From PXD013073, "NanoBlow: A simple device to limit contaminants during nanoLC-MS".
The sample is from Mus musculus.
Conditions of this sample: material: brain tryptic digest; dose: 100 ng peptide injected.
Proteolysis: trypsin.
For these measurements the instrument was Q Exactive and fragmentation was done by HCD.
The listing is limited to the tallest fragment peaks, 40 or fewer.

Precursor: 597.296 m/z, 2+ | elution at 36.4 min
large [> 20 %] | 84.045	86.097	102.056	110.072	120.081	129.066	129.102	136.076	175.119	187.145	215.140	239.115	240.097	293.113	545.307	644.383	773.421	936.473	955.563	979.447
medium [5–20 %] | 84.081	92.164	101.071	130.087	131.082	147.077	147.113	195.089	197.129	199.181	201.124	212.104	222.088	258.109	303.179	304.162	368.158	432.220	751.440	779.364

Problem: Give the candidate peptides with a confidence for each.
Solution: EQYEVLQER
Confidence in the match: confident, 99%

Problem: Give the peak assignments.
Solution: 86.097: imm L/I; 136.076: imm Y; 936.473: y7; 545.307: y4; 175.119: y1; 84.045: imm E-H2O; 240.097: b2-H2O; 644.383: y5; 773.421: y6; 102.056: a1; 293.113: int YE; 432.220: y3; 258.109: b2; 101.071: imm Q; 304.162: y2